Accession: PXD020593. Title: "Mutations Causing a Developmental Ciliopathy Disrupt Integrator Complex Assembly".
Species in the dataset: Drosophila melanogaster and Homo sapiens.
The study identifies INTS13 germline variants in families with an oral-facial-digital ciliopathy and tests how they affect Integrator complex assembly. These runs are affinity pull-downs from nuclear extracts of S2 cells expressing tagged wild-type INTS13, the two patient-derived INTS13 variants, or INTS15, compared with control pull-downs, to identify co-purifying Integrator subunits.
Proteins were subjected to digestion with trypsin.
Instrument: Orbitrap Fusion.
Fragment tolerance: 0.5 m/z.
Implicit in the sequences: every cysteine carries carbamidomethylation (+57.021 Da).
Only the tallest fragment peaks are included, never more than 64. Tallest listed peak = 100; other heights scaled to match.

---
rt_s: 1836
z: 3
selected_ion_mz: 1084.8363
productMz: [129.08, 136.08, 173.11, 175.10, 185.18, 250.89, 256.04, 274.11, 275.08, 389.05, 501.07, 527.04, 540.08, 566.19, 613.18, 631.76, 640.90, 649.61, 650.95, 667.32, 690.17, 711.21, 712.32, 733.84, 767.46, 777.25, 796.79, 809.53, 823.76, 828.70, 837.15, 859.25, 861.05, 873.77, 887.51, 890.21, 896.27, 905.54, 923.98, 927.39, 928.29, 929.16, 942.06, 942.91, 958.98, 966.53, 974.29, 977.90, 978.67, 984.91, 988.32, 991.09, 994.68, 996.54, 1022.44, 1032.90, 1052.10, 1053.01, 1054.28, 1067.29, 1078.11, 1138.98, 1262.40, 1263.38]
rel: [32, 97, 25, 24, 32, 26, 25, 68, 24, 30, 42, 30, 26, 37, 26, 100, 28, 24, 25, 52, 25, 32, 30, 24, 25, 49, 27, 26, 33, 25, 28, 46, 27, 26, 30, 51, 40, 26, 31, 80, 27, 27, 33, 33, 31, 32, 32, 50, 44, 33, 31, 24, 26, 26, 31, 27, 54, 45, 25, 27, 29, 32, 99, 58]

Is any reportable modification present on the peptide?
No, nothing to report.

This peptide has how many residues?
Peptide length = 30 residues.

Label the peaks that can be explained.
y1 +R = 175.10; y2 +V = 274.11; y3 +D = 389.05; y5 +WD = 690.17; y6 +S = 777.25; y7 +L = 890.21; y11 = 1262.40; y11(2+) = 631.76; y12(2+) +A = 667.32; b4 = 501.07; b8 = 837.15; b14(2+) = 767.46; b15(2+) +L = 823.76; b16(2+) +A = 859.25; y2-H2O = 256.04; b2 or b4(2+) = 250.89; Y immonium = 136.08; y11 13C = 1263.38

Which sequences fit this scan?
YSYSPAPAGHFPEELATTAPSGMLSWDDVR
Match probability: 99%